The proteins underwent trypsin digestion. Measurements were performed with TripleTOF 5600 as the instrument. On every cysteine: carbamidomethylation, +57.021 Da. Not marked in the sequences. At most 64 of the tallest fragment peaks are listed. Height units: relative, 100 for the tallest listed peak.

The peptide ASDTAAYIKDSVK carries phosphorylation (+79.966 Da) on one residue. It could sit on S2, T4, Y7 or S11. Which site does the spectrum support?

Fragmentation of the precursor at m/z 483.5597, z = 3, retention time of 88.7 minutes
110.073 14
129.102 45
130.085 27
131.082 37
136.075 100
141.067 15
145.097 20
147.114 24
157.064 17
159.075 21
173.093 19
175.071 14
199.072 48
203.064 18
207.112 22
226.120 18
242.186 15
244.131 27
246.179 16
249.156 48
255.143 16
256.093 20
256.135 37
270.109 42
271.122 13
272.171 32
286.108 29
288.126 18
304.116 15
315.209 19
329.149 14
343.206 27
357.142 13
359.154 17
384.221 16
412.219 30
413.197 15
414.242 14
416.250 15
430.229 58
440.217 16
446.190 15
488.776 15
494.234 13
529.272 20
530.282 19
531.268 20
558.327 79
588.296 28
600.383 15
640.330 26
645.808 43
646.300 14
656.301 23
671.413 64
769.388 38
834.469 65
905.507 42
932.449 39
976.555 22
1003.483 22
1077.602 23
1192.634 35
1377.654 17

The modification is on S11: ASDTAAYIKDS(ph)VK. Putting the modification on S11 matches y5 at 656.301 and y6 at 769.388; putting it on Y7 does not. S11 fits y5 at 656.301, y6 at 769.388 and y7 at 932.449; the alternative, T4, fails to. y11^2 at 645.808, y6 at 769.388 and y7 at 932.449: consistent with S11, not with S2.

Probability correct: 0.99
Labelled peaks: 129.102 = y1-18, 130.085 = y1-17, 131.082 = a2, 136.075 = immonium Y, 141.067 = b2-18, 145.097 = internal TA-28, 147.114 = y1, 159.075 = b2, 173.093 = internal TA, 242.186 = internal IK, 244.131 = internal KD, 246.179 = y2, 256.093 = b3-18, 304.116 = internal SDT, 315.209 = y3-98, 357.142 = b4-18, 430.229 = y4-98, 446.190 = b5, 488.776 = y9-98^2, 558.327 = y5-98, 588.296 = y10^2, 640.330 = y12-98^2, 645.808 = y11^2, 656.301 = y5, 671.413 = y6-98, 769.388 = y6, 834.469 = y7-98, 905.507 = y8-98, 932.449 = y7, 976.555 = y9-98, 1003.483 = y8, 1077.602 = y10-98, 1192.634 = y11-98, 1377.654 = y12